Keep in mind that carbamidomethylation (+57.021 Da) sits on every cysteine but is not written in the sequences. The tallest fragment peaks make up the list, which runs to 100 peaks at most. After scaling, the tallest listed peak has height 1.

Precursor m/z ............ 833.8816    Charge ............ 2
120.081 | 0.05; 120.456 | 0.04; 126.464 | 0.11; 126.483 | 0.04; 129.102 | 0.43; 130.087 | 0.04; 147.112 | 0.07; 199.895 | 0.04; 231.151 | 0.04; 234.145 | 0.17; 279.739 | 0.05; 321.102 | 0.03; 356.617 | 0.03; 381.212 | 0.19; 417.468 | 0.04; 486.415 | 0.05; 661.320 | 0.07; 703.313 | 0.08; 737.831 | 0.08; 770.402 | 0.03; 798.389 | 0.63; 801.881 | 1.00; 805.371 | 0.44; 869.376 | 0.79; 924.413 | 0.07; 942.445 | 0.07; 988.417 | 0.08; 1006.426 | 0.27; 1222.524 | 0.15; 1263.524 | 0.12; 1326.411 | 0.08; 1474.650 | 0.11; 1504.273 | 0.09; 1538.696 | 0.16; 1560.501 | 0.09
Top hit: KFQEQHPEM[Oxidation]DFSK
Conf.: confident
Modified residues: oxidation on M9
Formula: C73H107N19O24S
Monoisotopic mass: 1665.7457 Da
Matched intensity: 76%
Bond coverage: 6 of 12
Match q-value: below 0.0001
Species: Sordaria macrospora
Neutral mass: 1665.749 Da
Residues the ladder does not order: K1-Q3, E4-Q5, P7-D10
Fragment ions: 120.081 -> immonium F | 129.102 -> y1-H2O | 130.087 -> y1-NH3 | 147.112 -> y1 | 234.145 -> y2 | 381.212 -> y3 | 661.320 -> b5 | 798.389 -> b6 | 801.881 -> parent-CH4SO 2+ | 805.371 -> y7-CH4SO | 869.376 -> y7 | 988.417 -> y8-H2O | 1006.426 -> y8 | 1263.524 -> y10 | 1474.650 -> y12-CH4SO

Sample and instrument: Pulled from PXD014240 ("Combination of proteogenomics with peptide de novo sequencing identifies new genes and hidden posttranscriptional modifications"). Species of origin: Sordaria macrospora. The sample: strain: R19027 (wild type); genotype: wild type; genome: PRJNA391581; material: mycelium; time: 7 days; medium: BMM liquid medium; method: trypsin digestion, pH 8. Protease for the digest: trypsin.